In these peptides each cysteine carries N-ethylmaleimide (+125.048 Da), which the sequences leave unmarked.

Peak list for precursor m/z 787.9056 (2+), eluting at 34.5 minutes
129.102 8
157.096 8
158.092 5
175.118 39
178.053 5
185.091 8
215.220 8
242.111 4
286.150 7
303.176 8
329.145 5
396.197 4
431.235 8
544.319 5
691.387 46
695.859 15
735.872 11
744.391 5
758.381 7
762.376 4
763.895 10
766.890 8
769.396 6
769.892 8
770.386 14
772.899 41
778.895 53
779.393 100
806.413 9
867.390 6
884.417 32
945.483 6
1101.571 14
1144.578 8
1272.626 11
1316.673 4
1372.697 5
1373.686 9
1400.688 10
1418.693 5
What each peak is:
175.12 → y1 +R
303.18 → y2 +Q
431.24 → y3 +Q
544.32 → y4 +I
691.39 → y5 +F
806.41 → y6 +D
695.86 → y12++
744.39 → y13++ +P
185.09 → b2 +SP
242.11 → b3 +G
329.15 → b4 +S
769.40 → b8
884.42 → b9 +D
1144.58 → b11 +FI
1272.63 → b12 +Q
1400.69 → b13 +Q
158.09 → y1-NH3
286.15 → y2-NH3
945.48 → y7-NH3
1101.57 → y9-NH3
1316.67 → y11-NH3
1372.70 → y12-H2O
1373.69 → y12-NH3
735.87 → y13-NH3++
867.39 → b9-NH3
157.10 → a2
778.90 → precursor-H2O++
779.39 → precursor-NH3++
Best hit: SPGSQGVRDFIQQR
How sure: 0.99
Formula: C66H107N23O22
Neutral mass: 1573.797 Da

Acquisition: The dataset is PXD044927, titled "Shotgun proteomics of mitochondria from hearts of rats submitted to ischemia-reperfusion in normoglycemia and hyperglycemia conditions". The analysed material came from Rattus norvegicus. The sample: material: cardiac mitochondria; treatment: ex vivo ischemia-reperfusion; medium: hyperglycemic Krebs-Henseleit buffer. The proteins had been digested by trypsin. Instrument | Q Exactive HF.